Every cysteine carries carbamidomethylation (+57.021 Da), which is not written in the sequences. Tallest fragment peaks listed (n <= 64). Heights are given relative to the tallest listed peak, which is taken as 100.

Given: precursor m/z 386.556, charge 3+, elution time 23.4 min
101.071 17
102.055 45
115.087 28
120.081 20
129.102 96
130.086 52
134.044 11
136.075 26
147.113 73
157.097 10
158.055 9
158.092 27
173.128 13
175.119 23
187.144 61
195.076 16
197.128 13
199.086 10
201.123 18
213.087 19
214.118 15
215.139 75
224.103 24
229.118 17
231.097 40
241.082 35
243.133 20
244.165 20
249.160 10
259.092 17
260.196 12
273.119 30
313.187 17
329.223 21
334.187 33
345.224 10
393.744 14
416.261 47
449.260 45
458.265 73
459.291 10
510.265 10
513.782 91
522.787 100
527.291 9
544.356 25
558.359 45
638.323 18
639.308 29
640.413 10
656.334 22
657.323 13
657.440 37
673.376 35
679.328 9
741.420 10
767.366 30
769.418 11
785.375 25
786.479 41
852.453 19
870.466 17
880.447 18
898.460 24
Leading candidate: LEEELRQLK
Reliability: very strong, 99%
PTMs: none
Molecular formula: C50H88N14O17
Monoisotopic mass: 1156.6452 Da
Cleavages seen: 7 of 8
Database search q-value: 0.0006
Neutral mass: 1156.646 Da
Order not fixed by the main ion series: R6-Q7
Fragment annotation: 522.787 [y8^2] | 129.102 [y1-18] | 513.782 [y8-18^2] | 215.139 [a2] | 147.113 [y1] | 458.265 [y7^2] | 130.086 [y1-17] | 449.260 [y7-18^2] | 102.055 [imm. E] | 786.479 [y6] | 231.097 [int(EE-28)] | 657.440 [y5] | 241.082 [int(EE-18)] | 544.356 [y4] | 898.460 [b7] | 329.223 [y5^2] | 243.133 [b2] | 880.447 [b7-18] | 259.092 [int(EE)] | 870.466 [a7] | 101.071 [imm. Q] | 393.744 [y6^2] | 260.196 [y2] | 640.413 [y5-17] | 527.291 [int(ELRQ)]

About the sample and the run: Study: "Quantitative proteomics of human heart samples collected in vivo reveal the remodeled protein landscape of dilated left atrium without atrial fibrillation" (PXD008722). Species: Homo sapiens. Conditions of this sample: material: right atrium biopsy; clinical group: mitral valve regurgitation; fraction: 11. The protein sample was treated with trypsin for digestion. Recorded with HCD fragmentation (instrument: Q Exactive).